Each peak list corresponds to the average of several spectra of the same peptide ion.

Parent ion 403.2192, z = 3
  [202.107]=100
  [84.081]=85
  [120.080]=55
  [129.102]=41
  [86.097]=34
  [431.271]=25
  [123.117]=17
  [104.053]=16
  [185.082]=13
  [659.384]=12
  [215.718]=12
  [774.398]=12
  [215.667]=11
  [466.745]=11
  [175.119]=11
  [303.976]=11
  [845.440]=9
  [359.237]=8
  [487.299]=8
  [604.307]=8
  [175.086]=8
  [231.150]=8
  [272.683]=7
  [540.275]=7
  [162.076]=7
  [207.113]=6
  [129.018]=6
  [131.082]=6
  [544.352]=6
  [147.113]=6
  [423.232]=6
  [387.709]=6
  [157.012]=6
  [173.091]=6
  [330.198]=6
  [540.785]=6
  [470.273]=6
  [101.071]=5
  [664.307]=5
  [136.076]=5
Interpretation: KFSADDIQRK
How sure: confident
Calculated mass: 1206.6357 Da | Intensity explained: 55% | Source protein: PTS system galactitol-specific EIIC component (gatC, P69831) | Location: 208-217
What each peak is:
  [202.107]=100 "unassigned"
  [84.081]=85 "immonium K-NH3"
  [120.080]=55 "immonium F"
  [129.102]=41 "y1-H2O"
  [86.097]=34 "immonium L/I"
  [431.271]=25 "y3"
  [123.117]=17 "unassigned"
  [104.053]=16 "unassigned"
  [185.082]=13 "unassigned"
  [659.384]=12 "y5"
  [215.718]=12 "unassigned"
  [774.398]=12 "y6"
  [215.667]=11 "unassigned"
  [466.745]=11 "y8++"
  [175.119]=11 "unassigned"
  [303.976]=11 "unassigned"
  [845.440]=9 "y7"
  [359.237]=8 "unassigned"
  [487.299]=8 "unassigned"
  [604.307]=8 "unassigned"
  [175.086]=8 "unassigned"
  [231.150]=8 "unassigned"
  [272.683]=7 "y4++"
  [540.275]=7 "y9++"
  [162.076]=7 "unassigned"
  [207.113]=6 "unassigned"
  [129.018]=6 "unassigned"
  [131.082]=6 "unassigned"
  [544.352]=6 "y4"
  [147.113]=6 "y1"
  [423.232]=6 "y7++"
  [387.709]=6 "y6++"
  [157.012]=6 "unassigned"
  [173.091]=6 "unassigned"
  [330.198]=6 "y5++"
  [540.785]=6 "y9++ isotope"
  [470.273]=6 "unassigned"
  [101.071]=5 "immonium Q"
  [664.307]=5 "b6"
  [136.076]=5 "unassigned"

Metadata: In terms of species, the sample is from Escherichia coli. The method of fragmentation was HCD.